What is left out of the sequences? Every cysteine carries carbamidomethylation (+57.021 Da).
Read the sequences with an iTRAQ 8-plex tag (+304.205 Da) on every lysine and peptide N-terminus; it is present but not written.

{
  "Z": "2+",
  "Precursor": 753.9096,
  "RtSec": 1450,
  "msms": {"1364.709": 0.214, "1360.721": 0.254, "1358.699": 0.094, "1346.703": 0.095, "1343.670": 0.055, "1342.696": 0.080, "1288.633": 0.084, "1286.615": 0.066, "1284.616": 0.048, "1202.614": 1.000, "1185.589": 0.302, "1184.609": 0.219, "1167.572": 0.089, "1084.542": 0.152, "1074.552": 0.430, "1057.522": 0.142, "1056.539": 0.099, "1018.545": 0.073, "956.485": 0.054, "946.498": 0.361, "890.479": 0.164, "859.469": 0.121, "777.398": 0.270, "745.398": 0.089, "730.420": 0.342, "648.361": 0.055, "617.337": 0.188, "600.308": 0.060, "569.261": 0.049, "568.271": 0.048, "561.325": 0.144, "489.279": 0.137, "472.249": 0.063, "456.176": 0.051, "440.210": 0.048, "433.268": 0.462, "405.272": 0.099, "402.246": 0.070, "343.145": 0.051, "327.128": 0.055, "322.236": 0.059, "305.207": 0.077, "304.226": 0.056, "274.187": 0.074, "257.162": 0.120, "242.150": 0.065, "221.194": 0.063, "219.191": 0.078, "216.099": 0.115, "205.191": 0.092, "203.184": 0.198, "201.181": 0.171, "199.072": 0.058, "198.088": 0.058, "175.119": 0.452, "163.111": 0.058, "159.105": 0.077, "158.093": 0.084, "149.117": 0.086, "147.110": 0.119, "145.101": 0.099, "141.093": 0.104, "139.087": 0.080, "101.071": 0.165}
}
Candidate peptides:
* QQSELQSQVR | confident, 99%
Mods: only the fixed ones
Theoretical neutral mass: 1505.8105 Da
Precursor error: -3.9 ppm
Share of listed intensity explained: 50%
Backbone bonds with an ion: 9 of 9
Assignments: 101.071 is immonium Q | 158.093 is y1-17 | 175.119 is y1 | 198.088 is internal-QS-18 | 216.099 is internal-QS | 242.150 is internal-LQ | 257.162 is y2-17 | 274.187 is y2 | 402.246 is y3 | 405.272 is a1 | 433.268 is b1 | 472.249 is y4-17 | 489.279 is y4 | 561.325 is b2 | 600.308 is y5-17 | 617.337 is y5 | 648.361 is b3 | 730.420 is y6 | 745.398 is precursor-17^2+ | 777.398 is b4 | 859.469 is y7 | 890.479 is b5 | 946.498 is y8 | 1018.545 is b6 | 1056.539 is y9-18 | 1057.522 is y9-17 | 1074.552 is y9

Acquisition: The sample originates from Capra hircus. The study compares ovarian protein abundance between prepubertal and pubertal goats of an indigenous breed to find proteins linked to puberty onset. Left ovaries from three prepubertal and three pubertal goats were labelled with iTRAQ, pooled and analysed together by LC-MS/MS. Enzyme used for proteolysis: trypsin. Recorded on Q Exactive HF.